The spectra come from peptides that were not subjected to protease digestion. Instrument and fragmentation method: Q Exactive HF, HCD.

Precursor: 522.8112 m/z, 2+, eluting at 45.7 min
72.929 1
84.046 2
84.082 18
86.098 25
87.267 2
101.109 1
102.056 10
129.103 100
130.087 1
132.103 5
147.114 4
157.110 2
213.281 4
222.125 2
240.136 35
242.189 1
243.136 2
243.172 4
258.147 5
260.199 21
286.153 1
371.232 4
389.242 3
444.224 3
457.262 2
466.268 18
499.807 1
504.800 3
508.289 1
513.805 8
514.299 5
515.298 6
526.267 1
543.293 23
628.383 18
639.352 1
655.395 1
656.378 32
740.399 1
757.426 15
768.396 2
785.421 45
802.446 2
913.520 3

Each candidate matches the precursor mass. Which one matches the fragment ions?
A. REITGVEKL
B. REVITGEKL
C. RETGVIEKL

Answer C: RETGVIEKL. Matching the b and y ions to the spectrum gives 8 for A, 8 for B and 10 for C.

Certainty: near certain, 99%
Fragment matches:
132.10: y1 +L
260.20: y2 +K
389.24: y3 +E
286.15: b2 +RE
444.22: b4 +TG
543.29: b5 +V
656.38: b6 +I
785.42: b7 +E
913.52: b8 +K
457.26: b8^2+
242.19: y2-18
243.17: y2-17
371.23: y3-18
526.27: b5-17
639.35: b6-17
768.40: b7-17
515.30: a5
628.38: a6
757.43: a7
513.81: p-18^2+
514.30: p-17^2+
240.14: int. EK-18
243.14: int. IE
258.15: int. EK
84.05: imm(E-18)
84.08: imm(K-17)
86.10: imm(L/I)
101.11: imm(K)
102.06: imm(E)